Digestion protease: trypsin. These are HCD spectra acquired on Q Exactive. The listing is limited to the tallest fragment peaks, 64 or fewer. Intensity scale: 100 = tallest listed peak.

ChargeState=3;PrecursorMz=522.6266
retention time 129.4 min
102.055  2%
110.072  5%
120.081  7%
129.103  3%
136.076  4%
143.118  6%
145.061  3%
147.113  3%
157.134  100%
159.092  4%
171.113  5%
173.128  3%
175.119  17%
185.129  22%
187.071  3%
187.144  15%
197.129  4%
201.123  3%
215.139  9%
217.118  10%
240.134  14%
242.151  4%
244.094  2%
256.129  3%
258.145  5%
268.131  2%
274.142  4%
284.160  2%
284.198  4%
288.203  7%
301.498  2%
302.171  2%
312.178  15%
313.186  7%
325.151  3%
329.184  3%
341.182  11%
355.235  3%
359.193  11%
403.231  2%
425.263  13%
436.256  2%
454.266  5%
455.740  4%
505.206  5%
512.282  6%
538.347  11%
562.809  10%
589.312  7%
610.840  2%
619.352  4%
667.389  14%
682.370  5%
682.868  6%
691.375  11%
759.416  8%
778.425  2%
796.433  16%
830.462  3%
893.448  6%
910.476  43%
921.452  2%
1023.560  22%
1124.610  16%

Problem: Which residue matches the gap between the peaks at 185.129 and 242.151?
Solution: Difference 57.022, in line with glycine (G) (residue mass 57.021).

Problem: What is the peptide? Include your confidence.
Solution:
#1 AIGSLTLNEELLHR [99%]

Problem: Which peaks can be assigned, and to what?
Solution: 175.119 [y1], 312.178 [y2], 425.263 [y3], 538.347 [y4], 667.389 [y5], 796.433 [y6], 910.476 [y7], 455.740 [y7^2+], 1023.560 [y8], 512.282 [y8^2+], 1124.610 [y9], 562.809 [y9^2+], 619.352 [y10^2+], 691.375 [y12^2+], 185.129 [b2], 242.151 [b3], 329.184 [b4], 778.425 [y6-H2O], 893.448 [y7-NH3], 610.840 [y10-NH3^2+], 682.370 [y12-H2O^2+], 682.868 [y12-NH3^2+], 157.134 [a2], 143.118 [int IG-CO], 145.061 [int GS], 171.113 [int IG], 173.128 [int SL-CO], 187.144 [int LT-CO], 197.129 [int LT-H2O], 201.123 [int SL], 215.139 [int LT], 240.134 [int IGS-H2O], 244.094 [int NE], 258.145 [int IGS], 284.160 [int SLT-H2O], 302.171 [int SLT], 359.193 [int GSLT], 102.055 [imm. E], 110.072 [imm. H]

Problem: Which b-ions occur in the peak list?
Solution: b2, b3 and b4.